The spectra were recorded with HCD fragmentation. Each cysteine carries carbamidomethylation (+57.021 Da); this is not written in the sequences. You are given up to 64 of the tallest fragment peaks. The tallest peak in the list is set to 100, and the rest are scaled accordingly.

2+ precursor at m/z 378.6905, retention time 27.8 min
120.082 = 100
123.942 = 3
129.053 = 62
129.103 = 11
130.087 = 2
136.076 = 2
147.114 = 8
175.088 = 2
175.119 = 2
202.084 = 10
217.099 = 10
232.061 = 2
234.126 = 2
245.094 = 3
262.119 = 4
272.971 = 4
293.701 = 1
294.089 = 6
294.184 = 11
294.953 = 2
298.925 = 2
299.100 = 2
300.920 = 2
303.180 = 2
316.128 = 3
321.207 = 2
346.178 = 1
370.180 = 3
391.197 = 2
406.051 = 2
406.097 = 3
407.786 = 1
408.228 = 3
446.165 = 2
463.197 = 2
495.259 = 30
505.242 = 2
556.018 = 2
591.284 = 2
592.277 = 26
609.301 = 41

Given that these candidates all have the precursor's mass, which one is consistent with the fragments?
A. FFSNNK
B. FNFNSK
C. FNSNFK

C = FNSNFK. Matches among the b and y ions: 2 for A, 4 for B and 7 for C.

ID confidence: 0.99
Assignments:
y1 147.11
y2 294.18
y3 408.23
y4 495.26
y5 609.30
b2 262.12
b4 463.20
y1-H2O 129.10
y1-NH3 130.09
y3-NH3 391.20
y5-H2O 591.28
y5-NH3 592.28
b2-NH3 245.09
b4-NH3 446.17
a2 234.13
precursor-NH3++ 370.18
int NS 202.08
int NSN 316.13
immonium F 120.08